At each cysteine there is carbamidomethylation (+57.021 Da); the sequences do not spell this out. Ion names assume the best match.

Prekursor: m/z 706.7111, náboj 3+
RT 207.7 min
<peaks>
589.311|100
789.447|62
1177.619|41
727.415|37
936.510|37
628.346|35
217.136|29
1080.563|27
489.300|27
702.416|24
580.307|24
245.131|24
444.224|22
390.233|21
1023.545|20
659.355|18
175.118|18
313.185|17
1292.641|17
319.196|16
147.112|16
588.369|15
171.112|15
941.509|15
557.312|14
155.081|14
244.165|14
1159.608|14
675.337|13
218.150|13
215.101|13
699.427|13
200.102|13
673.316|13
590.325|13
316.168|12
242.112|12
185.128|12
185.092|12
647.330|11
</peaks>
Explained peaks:
- y1, 147.11
- PG internal, 155.08
- AV internal, 171.11
- LA internal, 185.13
- AQ internal, 200.10
- VD internal, 215.10
- a2, 217.14
- y2, 218.15
- PGS internal, 242.11
- b2, 245.13
- LAQ internal, 313.19
- b3, 316.17
- y3, 319.20
- y4, 390.23
- b4, 444.22
- y5, 489.30
- b5, 557.31
- y12-H2O++, 580.31
- y6, 588.37
- y12++, 589.31
- b6, 628.35
- y7, 702.42
- b7, 727.42
- y8, 789.45
- y9, 936.51
- b9, 941.51
- y10, 1023.55
- y11, 1080.56
- y12-H2O, 1159.61
- y12, 1177.62
- y13, 1292.64
ID: MLAQLAVVDPGSFSNVVATAK
Chance of being right: 0.99
Formula: C94H156N24O29S
Calculated mass: 2117.1191 Da
Error: -3.6 ppm
Intensity explained: 86%
Cleavages seen: 19 of 20
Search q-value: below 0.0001

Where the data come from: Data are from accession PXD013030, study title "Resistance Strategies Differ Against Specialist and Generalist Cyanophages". The sample: organism: Synechococcus; treatment: cyanophage infection. Proteolytic enzyme: trypsin. Mass spectrometer Q Exactive, fragmentation HCD.